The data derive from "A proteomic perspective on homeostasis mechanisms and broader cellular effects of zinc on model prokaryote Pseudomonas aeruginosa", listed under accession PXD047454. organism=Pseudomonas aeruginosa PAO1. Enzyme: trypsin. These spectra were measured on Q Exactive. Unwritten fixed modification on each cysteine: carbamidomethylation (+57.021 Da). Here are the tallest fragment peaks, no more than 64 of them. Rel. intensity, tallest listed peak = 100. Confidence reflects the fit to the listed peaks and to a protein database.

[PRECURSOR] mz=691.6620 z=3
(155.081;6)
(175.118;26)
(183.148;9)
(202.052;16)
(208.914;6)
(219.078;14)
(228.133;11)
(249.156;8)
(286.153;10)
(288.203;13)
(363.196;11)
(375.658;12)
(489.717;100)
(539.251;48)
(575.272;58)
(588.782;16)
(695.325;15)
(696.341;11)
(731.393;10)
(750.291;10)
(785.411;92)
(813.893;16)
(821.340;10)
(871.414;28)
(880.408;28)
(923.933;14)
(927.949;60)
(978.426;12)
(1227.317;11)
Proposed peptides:
1. AM(+15.99)LDGSGDREISTTMAFVR (confidence 0.60)
Neutral mass: 2071.964 Da
Ion assignments:
(155.081;6) (b2-64)
(175.118;26) (y1)
(183.148;9) (n/a)
(202.052;16) (n/a)
(208.914;6) (n/a)
(219.078;14) (b2)
(228.133;11) (n/a)
(249.156;8) (n/a)
(286.153;10) (n/a)
(288.203;13) (n/a)
(363.196;11) (n/a)
(375.658;12) (n/a)
(489.717;100) (n/a)
(539.251;48) (n/a)
(575.272;58) (n/a)
(588.782;16) (n/a)
(695.325;15) (n/a)
(696.341;11) (n/a)
(731.393;10) (n/a)
(750.291;10) (n/a)
(785.411;92) (n/a)
(813.893;16) (y15^2+)
(821.340;10) (n/a)
(871.414;28) (y16^2+)
(880.408;28) (n/a)
(923.933;14) (n/a)
(927.949;60) (y17^2+)
(978.426;12) (n/a)
(1227.317;11) (n/a)
Another precursor seems to contribute: ERPDHDIDVVIPIPDTSR/3 at m/z 692.02, with y3 = 363.20; y5 = 575.27; y7 = 785.41; b8 = 978.43